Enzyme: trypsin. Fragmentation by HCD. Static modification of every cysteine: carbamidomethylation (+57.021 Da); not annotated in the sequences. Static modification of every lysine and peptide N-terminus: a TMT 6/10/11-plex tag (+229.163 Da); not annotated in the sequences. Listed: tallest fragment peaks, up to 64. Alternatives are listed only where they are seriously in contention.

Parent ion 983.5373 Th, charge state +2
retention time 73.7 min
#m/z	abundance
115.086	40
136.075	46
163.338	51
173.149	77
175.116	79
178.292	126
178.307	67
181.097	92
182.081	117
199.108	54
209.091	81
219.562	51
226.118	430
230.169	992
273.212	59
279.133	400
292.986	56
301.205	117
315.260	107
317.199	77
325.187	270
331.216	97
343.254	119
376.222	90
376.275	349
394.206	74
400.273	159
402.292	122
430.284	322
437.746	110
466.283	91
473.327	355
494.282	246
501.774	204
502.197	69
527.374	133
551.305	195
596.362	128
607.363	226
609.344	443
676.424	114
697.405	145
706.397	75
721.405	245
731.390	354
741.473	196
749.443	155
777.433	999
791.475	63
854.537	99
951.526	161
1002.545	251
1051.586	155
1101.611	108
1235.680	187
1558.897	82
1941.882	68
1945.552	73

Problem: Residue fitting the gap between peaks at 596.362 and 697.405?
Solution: With a residue mass of 101.048, threonine (T) matches the gap of 101.043.

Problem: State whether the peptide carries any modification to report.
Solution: The answer is no.

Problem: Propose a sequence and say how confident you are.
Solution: LSWDPSPSAVTGYK
Confidence in the match: 99%

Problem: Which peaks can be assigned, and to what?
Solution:
mz,ion
376.275,y1
596.362,y3
697.405,y4
1051.586,y8
1235.680,y10
343.254,b1
430.284,b2
731.390,b4
609.344,y10-H2O++
315.260,a1
402.292,a2
136.075,immonium Y
230.169,intact tag

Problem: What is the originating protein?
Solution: Collagen alpha-1(XII) chain (Col12a1, Q60847, Mus musculus), residues 352 to 365.

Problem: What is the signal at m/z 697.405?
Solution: The identity of the m/z 697.405 peak is y4: the last 4 residues (TGYK), charge 1+.